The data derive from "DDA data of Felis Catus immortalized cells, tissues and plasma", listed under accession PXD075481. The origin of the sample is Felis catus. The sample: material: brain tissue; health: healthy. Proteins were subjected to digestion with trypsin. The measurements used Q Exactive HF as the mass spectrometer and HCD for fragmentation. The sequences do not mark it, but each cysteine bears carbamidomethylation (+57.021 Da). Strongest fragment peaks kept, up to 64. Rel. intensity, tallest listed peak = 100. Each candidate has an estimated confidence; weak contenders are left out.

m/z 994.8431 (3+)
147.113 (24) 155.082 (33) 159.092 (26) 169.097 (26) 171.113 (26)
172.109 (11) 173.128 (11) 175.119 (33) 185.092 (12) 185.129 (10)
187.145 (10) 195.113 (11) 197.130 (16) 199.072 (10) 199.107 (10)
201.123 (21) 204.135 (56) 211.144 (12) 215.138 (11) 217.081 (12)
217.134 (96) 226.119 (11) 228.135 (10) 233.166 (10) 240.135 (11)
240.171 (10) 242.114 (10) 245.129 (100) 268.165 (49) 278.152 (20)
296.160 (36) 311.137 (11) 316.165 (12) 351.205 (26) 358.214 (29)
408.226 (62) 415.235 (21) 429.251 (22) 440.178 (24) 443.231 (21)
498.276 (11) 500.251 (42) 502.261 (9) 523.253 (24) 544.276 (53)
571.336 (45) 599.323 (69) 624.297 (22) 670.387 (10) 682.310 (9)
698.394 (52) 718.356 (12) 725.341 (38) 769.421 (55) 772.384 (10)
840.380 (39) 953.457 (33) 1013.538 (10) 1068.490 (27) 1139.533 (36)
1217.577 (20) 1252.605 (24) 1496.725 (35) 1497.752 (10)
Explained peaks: int(PPTFGV) (599.323), y4 (408.226), y2 (204.135), int(PFLAD) (544.276), int(PGL) (268.165), int(PPTFG) (500.251), y8 (840.380), y7 (725.341), int(PPT) (296.160), y11 (1139.533), y14 (1496.725), y9 (953.457), int(LFP) (358.214), y10 (1068.490), y3 (351.205), y12 (1252.605), y1 (147.113), b5-H2O (440.178), y5 (523.253), y6 (624.297), int(APFL) (429.251), int(PGLF) (415.235), int(FPPT) (443.231), b12 (1217.577), int(PPT-H2O) (278.152), b2 (217.081), int(APF) (316.165), b2-H2O (199.072), int(SPG) (242.114)
Best candidate: ESSPGLFPPTFGVVAPFLADLDTTDGFGK
Conf.: very strong, 99%
Mods: none; Elemental formula: C139H204N30O43; Calculated mass: 2981.4699 Da; Precursor error: +12.6 ppm; Explained intensity: 54%; From protein: Nidogen 1 (NID1, A0ABI7YTU5); Residues: 91-119; Protein's organism: Felis catus